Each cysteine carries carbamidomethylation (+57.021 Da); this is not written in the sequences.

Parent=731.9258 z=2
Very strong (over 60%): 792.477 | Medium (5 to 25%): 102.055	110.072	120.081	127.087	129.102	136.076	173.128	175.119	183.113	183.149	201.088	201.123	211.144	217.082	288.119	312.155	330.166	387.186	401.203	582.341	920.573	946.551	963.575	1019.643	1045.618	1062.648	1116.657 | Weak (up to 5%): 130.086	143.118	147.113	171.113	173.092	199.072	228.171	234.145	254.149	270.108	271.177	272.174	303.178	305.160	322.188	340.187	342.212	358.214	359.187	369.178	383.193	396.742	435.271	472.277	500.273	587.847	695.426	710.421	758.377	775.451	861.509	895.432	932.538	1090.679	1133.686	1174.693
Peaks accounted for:
175.119 y1
322.188 y2
435.271 y3
582.341 y4
695.426 y5
792.477 y6
396.742 y6++
963.575 y7
1062.648 y8
1133.686 y9
201.123 b2
330.166 b3
401.203 b4
500.273 b5
305.160 y2-NH3
775.451 y6-NH3
946.551 y7-NH3
1045.618 y8-NH3
1116.657 y9-NH3
183.113 b2-H2O
312.155 b3-H2O
383.193 b4-H2O
173.128 a2
472.277 a5
143.118 int(AV-CO)
171.113 int(AV)
173.092 int(EA-CO)
183.149 int(PI-CO)
199.072 int(SE-H2O)
201.088 int(EA)
211.144 int(PI)
217.082 int(SE)
270.108 int(SEA-H2O)
271.177 int(VK[Carbamyl])
288.119 int(SEA)
342.212 int(AVK[Carbamyl])
358.214 int(PIF)
387.186 int(SEAV)
102.055 imm E
120.081 imm F
Candidates:
* LSEAVK[Carbamyl]PIFLFR [0.90]
Intensity explained: 75%; Cleavages seen: 10 of 11; Protein: Cyclic nucleotide-binding domain-containing protein (DPMN_118652, A0A9D4GKH2); Taxon: Dreissena polymorpha; Order not fixed by the main ion series: L1-S2

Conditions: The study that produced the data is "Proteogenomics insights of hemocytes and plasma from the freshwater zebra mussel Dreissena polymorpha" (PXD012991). Organism(s): Dreissena polymorpha. Digestion: trypsin. The mass spectrometer was Q Exactive.